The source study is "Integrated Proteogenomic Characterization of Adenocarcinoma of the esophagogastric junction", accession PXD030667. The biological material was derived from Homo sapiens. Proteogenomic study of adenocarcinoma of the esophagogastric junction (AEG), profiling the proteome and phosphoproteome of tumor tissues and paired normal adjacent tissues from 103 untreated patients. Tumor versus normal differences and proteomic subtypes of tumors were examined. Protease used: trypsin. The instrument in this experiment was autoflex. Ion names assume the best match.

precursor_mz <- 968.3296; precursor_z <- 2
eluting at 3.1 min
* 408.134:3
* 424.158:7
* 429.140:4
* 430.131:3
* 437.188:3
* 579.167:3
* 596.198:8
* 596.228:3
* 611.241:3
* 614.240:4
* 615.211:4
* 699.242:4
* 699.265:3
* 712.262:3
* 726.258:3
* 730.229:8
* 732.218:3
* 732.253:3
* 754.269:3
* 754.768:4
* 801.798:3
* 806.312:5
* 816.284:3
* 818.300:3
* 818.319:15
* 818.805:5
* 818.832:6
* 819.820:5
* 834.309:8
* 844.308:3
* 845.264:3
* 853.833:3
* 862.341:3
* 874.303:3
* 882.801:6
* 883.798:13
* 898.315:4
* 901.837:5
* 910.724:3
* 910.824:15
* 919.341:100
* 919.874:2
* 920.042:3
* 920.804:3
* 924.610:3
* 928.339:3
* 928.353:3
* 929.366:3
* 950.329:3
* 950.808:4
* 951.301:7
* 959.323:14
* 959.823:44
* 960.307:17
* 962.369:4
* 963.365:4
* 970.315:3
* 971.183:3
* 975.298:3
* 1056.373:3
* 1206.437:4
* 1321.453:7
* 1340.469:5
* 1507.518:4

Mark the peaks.
y3: 429.14
y5: 615.21
y6: 730.23
y7: 845.26
y11: 1340.47
y15^2: 882.80
b4: 424.16
b6: 596.20
b8: 834.31
b9: 962.37
b11: 1206.44
b12: 1321.45
b14: 1507.52
b14^2: 754.27
b15^2: 818.32
y15-NH3^2: 874.30
y16-H3PO4^2: 862.34
a8: 806.31
precursor-H3PO4^2: 919.34
precursor-H2O^2: 959.32
precursor-NH3^2: 959.82
b14^2+i: 754.77
b9+i: 963.37

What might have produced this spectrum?
#1 NGHDGDTHQEDDGEKS[Phospho]D, probability 0.99

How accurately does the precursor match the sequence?
With a calculated m/z of 968.3349, the error comes to -5.4 ppm.

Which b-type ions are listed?
b4, b6, b8, b9, b11, b12, b14 and b15.

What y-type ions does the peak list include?
y3, y5, y6, y7, y11 and y15.